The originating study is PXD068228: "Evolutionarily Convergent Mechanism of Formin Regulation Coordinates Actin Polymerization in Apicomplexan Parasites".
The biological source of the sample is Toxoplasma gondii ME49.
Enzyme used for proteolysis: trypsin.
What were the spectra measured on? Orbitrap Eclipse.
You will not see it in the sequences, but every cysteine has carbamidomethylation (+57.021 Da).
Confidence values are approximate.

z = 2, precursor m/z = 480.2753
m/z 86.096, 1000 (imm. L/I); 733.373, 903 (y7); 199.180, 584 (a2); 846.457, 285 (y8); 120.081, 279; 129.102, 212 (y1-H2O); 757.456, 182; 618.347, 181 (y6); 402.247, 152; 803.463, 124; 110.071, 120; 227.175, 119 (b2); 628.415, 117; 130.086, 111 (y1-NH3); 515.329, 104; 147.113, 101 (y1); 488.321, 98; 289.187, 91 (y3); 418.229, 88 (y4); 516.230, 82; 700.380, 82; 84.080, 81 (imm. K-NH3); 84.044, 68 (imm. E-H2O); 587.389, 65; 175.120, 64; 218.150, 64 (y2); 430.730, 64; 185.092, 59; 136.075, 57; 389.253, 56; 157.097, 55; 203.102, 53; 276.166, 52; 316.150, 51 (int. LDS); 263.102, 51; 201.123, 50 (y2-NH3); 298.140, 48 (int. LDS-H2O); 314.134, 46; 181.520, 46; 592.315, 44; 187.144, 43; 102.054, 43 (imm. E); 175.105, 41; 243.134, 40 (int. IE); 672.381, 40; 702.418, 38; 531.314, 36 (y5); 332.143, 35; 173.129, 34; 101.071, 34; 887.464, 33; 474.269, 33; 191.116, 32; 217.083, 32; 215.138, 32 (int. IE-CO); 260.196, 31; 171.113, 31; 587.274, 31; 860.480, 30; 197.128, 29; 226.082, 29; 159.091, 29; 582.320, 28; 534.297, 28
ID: LLDSIEAAK
How sure: very high, 99%
Modifications: none | Mass error: +2.6 ppm | Cleavages seen: 8 of 8 | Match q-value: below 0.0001 | Observed mass: 958.536 Da
Likely also present: TTELLGVAR, 2+, precursor 480.28. Ions: y1 175.120, b2 203.102, b3 332.143, y4 402.247, y5 515.329, y6 628.415, y7 757.456